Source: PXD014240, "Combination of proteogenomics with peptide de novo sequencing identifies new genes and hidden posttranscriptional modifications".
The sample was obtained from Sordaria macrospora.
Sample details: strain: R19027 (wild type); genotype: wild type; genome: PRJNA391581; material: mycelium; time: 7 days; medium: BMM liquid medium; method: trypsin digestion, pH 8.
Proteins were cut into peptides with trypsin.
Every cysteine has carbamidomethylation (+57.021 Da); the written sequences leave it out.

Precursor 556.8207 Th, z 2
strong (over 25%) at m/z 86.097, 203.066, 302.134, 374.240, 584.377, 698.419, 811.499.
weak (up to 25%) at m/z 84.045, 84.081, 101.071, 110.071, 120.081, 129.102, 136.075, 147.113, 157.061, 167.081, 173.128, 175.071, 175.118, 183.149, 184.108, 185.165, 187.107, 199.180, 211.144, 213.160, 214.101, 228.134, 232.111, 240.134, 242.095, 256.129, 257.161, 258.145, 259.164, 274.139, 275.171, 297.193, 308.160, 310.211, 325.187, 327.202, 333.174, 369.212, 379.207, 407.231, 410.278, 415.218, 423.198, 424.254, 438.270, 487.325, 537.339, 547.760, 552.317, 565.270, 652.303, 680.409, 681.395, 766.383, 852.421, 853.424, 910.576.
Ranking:
#1 SDVINPLVQK	0.99
Mods: none | Formula: C49H85N13O16 | Calculated monoisotopic mass: 1111.6237 Da | Backbone bonds with an ion: 8 of 9 | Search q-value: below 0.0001 | Protein: Tetratricopeptide repeat and J domain-containing co-chaperone DNJ1 (SMACR_08314, A0A8S8ZQ28) | Protein positions: 377-386 | Protein's organism: Sordaria macrospora | Precursor neutral mass: 1111.627 Da | Order taken from the database: S1-D2
Ion assignments:
147.11 y1
275.17 y2
374.24 y3
487.33 y4
584.38 y5
698.42 y6
811.50 y7
910.58 y8
203.07 b2
302.13 b3
415.22 b4
129.10 y1-H2O
257.16 y2-H2O
258.15 y2-NH3
681.40 y6-NH3
175.07 a2
274.14 a3
183.15 int. PL-CO
185.17 int. VI-CO
211.14 int. PL
213.16 int. VI
228.13 int. IN
310.21 int. PLV
325.19 int. INP
327.20 int. VIN
424.25 int. VINP
438.27 int. INPL
84.05 imm. Q-NH3
84.08 imm. K-NH3
86.10 imm. L/I
101.07 imm. Q